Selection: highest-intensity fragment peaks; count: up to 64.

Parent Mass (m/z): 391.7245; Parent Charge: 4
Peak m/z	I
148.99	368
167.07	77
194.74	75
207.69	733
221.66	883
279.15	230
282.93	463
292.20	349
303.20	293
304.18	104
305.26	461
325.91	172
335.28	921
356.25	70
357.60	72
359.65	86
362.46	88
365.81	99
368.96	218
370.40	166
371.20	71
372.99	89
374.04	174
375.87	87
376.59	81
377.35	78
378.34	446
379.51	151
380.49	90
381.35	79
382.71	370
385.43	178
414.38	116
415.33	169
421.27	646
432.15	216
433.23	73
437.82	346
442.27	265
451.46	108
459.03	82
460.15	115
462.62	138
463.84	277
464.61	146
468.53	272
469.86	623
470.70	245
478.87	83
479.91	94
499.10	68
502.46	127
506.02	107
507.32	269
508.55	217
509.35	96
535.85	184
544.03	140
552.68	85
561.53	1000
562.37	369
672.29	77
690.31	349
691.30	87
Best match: (tmtpro)-HK(tmtpro)EEEQR [probable, 95%]
Formula: C54[13C]14H112N16[15N]4O21
Calculated monoisotopic mass: 1562.8662 Da
Share of listed intensity explained: 25%
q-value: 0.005
Organism: Homo sapiens
Fragment matches: 221.66 -> b1++, 303.20 -> y2, 378.34 -> b4+++, 421.27 -> b5+++, 432.15 -> y3, 433.23 -> y3 isotope, 437.82 -> b2++, 442.27 -> b1, 502.46 -> b3++, 672.29 -> y5-H2O, 690.31 -> y5, 691.30 -> y5 isotope

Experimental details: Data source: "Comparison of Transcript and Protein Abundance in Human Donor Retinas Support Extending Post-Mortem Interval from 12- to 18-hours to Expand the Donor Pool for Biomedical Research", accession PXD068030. Sample source (organism): Homo sapiens. Sample details: material: retina (macular punch inferior to fovea); mixed in multiplex: post-mortem interval 12 h and 18 h, 7 donors; fraction: high pH fraction 17% acetonitrile. The enzyme used for digestion was trypsin. The fragmentation method was CID, and the measurements were made on Orbitrap Eclipse. Fragment masses are of low resolution, good to about 0.5 m/z.